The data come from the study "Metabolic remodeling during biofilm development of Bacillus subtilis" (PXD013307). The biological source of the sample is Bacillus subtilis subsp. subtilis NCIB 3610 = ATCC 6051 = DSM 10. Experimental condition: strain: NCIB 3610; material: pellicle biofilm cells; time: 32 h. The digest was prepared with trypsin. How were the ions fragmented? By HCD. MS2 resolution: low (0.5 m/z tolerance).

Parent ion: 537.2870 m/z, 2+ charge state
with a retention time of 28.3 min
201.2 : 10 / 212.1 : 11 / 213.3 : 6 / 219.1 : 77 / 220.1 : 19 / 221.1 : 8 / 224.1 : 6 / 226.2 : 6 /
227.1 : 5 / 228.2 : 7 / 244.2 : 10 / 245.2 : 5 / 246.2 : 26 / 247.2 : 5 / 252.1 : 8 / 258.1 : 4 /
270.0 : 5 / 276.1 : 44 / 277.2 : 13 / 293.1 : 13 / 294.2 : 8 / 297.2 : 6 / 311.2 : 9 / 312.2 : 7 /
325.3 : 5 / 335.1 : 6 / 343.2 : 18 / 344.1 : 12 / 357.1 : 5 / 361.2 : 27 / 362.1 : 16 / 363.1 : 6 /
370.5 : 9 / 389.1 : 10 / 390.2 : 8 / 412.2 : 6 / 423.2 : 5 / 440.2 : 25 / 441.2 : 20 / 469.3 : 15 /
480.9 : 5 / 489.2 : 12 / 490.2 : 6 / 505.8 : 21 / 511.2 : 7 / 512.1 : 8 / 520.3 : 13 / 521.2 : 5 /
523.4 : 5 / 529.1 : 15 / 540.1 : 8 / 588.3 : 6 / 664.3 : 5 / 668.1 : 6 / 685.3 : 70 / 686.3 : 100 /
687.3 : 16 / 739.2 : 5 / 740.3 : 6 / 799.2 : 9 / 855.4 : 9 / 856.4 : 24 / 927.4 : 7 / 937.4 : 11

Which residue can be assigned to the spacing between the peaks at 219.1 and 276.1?
The spacing of 57.0 matches glycine (G), whose residue mass is 57.0.

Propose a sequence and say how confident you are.
M(+15.99)AGIPVNEVK [99%]

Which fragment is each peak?
y2 = 246.2 | y4 = 489.2 | y5 = 588.3 | y6 = 685.3 | y6++ = 343.2 | y8 = 855.4 | b2 = 219.1 | b3 = 276.1 | b4 = 389.1 | b9 = 927.4 | y2-H2O = 228.2 | y3-H2O = 357.1 | b2-H2O = 201.2 | b3-H2O = 258.1 | a4 = 361.2

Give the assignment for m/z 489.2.
Ion: y4. m/z: 489.2. Corresponds to the last 4 residues (NEVK), charge 1+.

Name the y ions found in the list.
y2, y4, y5, y6 and y8.

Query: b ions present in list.
b2, b3, b4 and b9.

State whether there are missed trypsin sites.
It has none.